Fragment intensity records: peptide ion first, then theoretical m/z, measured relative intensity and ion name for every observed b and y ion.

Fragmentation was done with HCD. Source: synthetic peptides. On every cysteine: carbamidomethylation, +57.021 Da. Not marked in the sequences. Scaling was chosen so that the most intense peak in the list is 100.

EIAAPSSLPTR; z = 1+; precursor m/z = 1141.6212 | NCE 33
175.119	77	y1
243.134	21	b2
276.167	4	y2
314.171	56	b3
373.219	100	y3
385.208	81	b4
482.261	10	b5
486.303	37	y4
569.293	6	b6
573.336	23	y5
656.325	26	b7
660.367	5	y6
757.420	49	y7
769.409	22	b8
828.457	23	y8
899.495	12	y9
1012.579	67	y10

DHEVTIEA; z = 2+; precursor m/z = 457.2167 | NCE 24
219.098	32	y2
253.093	6	b2
291.630	3	b5 2+
332.182	4	y3
348.172	6	b6 2+
382.136	16	b3
412.693	18	b7 2+
433.229	2	y4
481.204	32	b4
582.252	100	b5
695.336	87	b6
824.378	68	b7

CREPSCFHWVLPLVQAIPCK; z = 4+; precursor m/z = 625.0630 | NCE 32
147.113	12	y1
307.143	9	y2
404.196	91	y3
408.226	2	y7 2+
517.280	13	y4
537.716	19	b8 2+
588.317	22	y5
630.755	29	b9 2+
680.290	61	b10 2+
716.376	20	y6
736.832	100	b11 2+
785.358	13	b12 2+
815.444	7	y7
841.900	40	b13 2+
891.434	8	b14 2+
1074.424	5	b8

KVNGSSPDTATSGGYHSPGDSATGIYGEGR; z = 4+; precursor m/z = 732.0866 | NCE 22
175.119	7	y1
232.140	8	y2
291.138	13	y5 2+
347.680	11	y6 2+
418.204	62	y4
426.714	18	y8 2+
529.759	12	b11 2+
581.268	100	y5
668.296	20	b21 3+
694.352	15	y6
744.665	13	b24 3+
751.373	43	y7
782.359	9	b25 3+
852.421	34	y8
890.898	27	y18 2+
934.414	18	y19 2+
957.464	17	b10
958.424	21	b20 2+
984.938	26	y20 2+
1001.940	16	b21 2+
1037.459	42	b22 2+
1087.983	14	b23 2+
1116.494	76	b24 2+
1173.036	19	b25 2+

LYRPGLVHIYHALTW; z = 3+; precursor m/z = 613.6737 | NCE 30
205.097	67	y1
277.155	1	b2
306.145	83	y2
350.711	1	b6 2+
400.245	1	b7 2+
419.229	2	y3
433.256	6	b3
468.774	31	b8 2+
490.266	1	y4
520.769	3	y8 2+
525.316	18	b9 2+
530.309	3	b4
570.303	1	y9 2+
587.330	3	b5
606.848	19	b10 2+
627.325	2	y5
675.378	77	b11 2+
700.414	12	b6
703.883	1	y12 2+
710.896	100	b12 2+
767.438	35	b13 2+
790.388	3	y6
799.482	24	b7
817.962	9	b14 2+
863.465	1	y14 2+
903.472	4	y7
936.541	5	b8
1040.531	1	y8
1049.625	8	b9
1212.689	12	b10

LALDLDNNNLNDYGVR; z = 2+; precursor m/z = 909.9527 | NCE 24
175.119	24	y1
185.128	42	b2
274.187	8	y2
298.213	14	b3
331.209	53	y3
413.239	67	b4
494.272	46	y4
526.324	17	b5
532.760	1	y9 2+
589.781	1	y10 2+
609.299	31	y5
641.350	20	b6
647.295	3	y11 2+
703.837	13	y12 2+
723.342	67	y6
755.393	8	b7
761.350	12	y13 2+
817.892	48	y14 2+
836.426	37	y7
853.411	9	y15 2+
869.436	8	b8
950.469	42	y8
983.479	9	b9
1064.512	38	y9
1096.563	13	b10
1178.555	57	y10
1210.606	5	b11
1293.582	100	y11
1325.633	9	b12
1406.666	40	y12
1488.697	5	b13
1521.693	39	y13
1545.718	1	b14
1634.777	6	y14
1644.786	4	b15
1705.814	1	y15

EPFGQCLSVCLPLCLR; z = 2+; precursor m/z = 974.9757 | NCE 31
175.119	8	y1
227.103	3	b2
288.203	7	y2
374.171	1	b3
448.234	13	y3
559.251	5	b5
561.318	4	y4
658.370	100	y5
695.854	1	y11 2+
719.282	4	b6
759.883	1	y12 2+
771.455	24	y6
788.394	1	y13 2+
832.366	4	b7
861.928	2	y14 2+
910.454	10	y15 2+
919.398	2	b8
931.485	71	y7
1018.466	2	b9
1030.554	38	y8
1117.586	91	y9
1178.497	2	b10
1230.670	38	y10
1291.581	2	b11
1390.700	47	y11
1501.718	1	b13
1518.759	4	y12
1575.780	12	y13
1722.849	4	y14

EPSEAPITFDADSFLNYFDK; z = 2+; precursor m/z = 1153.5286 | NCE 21
147.113	6	y1
262.140	13	y2
409.208	17	y3
443.177	7	b4
514.214	49	b5
572.271	17	y4
686.314	18	y5
724.351	12	b7
799.398	20	y6
825.399	8	b8
896.925	77	y15 2+
932.444	36	y16 2+
946.467	10	y7
1033.499	19	y8
1148.526	11	y9
1219.563	21	y10
1273.558	6	b12
1334.590	26	y11
1481.658	26	y12
1582.706	50	y13
1792.843	100	y15
1863.880	10	y16

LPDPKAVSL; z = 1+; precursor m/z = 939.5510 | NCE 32
219.134	5	y2
326.171	11	b3
389.239	4	y4
423.224	5	b4
551.319	22	b5
614.387	100	y6
622.356	46	b6
721.424	68	b7
808.456	14	b8
826.467	13	y8

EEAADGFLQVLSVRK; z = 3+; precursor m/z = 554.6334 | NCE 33
147.113	22	y1
259.092	23	b2
301.703	4	y5 2+
303.214	10	y2
330.130	5	b3
351.237	4	y6 2+
402.282	7	y3
415.266	8	y7 2+
471.808	26	y8 2+
489.314	62	y4
545.343	10	y9 2+
573.215	3	b6
573.853	66	y10 2+
602.398	73	y5
631.367	100	y11 2+
666.885	59	y12 2+
701.467	67	y6
702.404	39	y13 2+
720.284	5	b7
766.925	4	y14 2+
829.525	66	y7
942.609	29	y8
1261.726	3	y11

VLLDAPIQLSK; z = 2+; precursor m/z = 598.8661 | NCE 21
147.113	6	y1
213.160	96	b2
234.145	9	y2
326.244	19	b3
441.271	13	b4
492.790	34	y9 2+
512.308	12	b5
549.332	11	y10 2+
685.424	38	y6
756.461	26	y7
871.488	55	y8
984.572	100	y9
1097.656	4	y10

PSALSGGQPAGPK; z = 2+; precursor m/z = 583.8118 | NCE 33
147.113	25	y1
185.092	38	b2
244.166	19	y2
256.129	57	b3
301.187	10	y3
369.213	14	b4
456.245	7	b5
456.251	7	y10 2+
469.277	34	y5
711.378	44	y8
798.410	100	y9
911.495	32	y10
982.532	35	y11
1069.564	32	y12

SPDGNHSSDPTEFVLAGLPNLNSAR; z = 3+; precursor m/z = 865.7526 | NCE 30
175.119	2	y1
185.092	1	b2
246.156	1	y2
333.188	2	y3
386.209	8	y7 2+
442.751	1	y8 2+
447.231	4	y4
497.697	1	b10 2+
548.221	4	b11 2+
560.315	2	y5
608.242	2	b6
612.742	32	b12 2+
674.358	3	y6
686.276	38	b13 2+
695.274	1	b7
735.810	18	b14 2+
771.411	100	y7
792.352	5	b15 2+
827.871	2	b16 2+
856.382	2	b17 2+
884.495	10	y8
897.333	14	b9
941.516	66	y9
1012.553	33	y10
1095.434	3	b11
1125.637	22	y11
1224.476	12	b12
1224.706	2	y12
1371.545	6	b13
1470.613	4	b14

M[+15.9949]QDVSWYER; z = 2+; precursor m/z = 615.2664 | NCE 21
175.119	14	y1
276.101	3	b2
304.162	16	y2
391.128	26	b3
467.225	48	y3
490.197	52	b4
577.229	9	b5
653.304	23	y4
740.336	100	y5
763.308	4	b6
839.405	28	y6
926.371	3	b7
954.432	21	y7
1055.414	4	b8
1082.490	8	y8